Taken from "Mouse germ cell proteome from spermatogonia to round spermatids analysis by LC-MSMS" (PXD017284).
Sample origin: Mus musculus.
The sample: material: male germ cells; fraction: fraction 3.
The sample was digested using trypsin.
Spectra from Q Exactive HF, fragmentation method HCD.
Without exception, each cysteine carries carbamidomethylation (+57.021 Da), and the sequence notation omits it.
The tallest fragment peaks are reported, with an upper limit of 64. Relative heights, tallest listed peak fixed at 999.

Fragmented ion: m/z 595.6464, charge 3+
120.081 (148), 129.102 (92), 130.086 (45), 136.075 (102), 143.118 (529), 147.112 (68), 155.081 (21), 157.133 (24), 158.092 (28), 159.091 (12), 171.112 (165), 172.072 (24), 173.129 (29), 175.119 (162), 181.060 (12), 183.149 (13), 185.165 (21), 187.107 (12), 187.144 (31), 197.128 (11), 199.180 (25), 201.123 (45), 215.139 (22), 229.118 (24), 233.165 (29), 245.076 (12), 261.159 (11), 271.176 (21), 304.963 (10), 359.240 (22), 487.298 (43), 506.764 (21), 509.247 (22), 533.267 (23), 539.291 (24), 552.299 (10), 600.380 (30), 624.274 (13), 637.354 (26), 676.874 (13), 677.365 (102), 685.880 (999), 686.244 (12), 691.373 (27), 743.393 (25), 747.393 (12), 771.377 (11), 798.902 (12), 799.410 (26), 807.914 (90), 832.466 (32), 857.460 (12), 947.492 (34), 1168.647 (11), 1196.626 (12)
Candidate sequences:
1) AVEDPGIRDTMLQALR (confidence 99%)
Formula: C75H129N23O25S; Calculated mass: 1783.9251 Da; Precursor error: -4.3 ppm; Cleavages seen: 11 of 15; Protein match: Stalled ribosome sensor GCN1 (Gcn1, E9PVA8); Organism: Mus musculus; Precursor neutral mass: 1783.917 Da; Residues whose order the peaks leave open: A1-V2, G6-I7, T10-M11, A14-L15
Annotated peaks: 175.119 is y1 +R | 359.240 is y3 +AL | 487.298 is y4 +Q | 600.380 is y5 +L | 832.466 is y7 +TM | 947.492 is y8 +D | 552.299 is y9²⁺ +R | 637.354 is y11²⁺ +GI | 685.880 is y12²⁺ +P | 743.393 is y13²⁺ +D | 807.914 is y14²⁺ +E | 171.112 is b2 +AV | 158.092 is y1-NH3 | 271.176 is y2-NH3 | 676.874 is y12-H2O²⁺ | 677.365 is y12-NH3²⁺ | 798.902 is y14-H2O²⁺ | 143.118 is a2 | 155.081 is internal-PG | 201.123 is internal-VE-CO | 229.118 is internal-VE | 245.076 is internal-ED | 539.291 is internal-PGIRD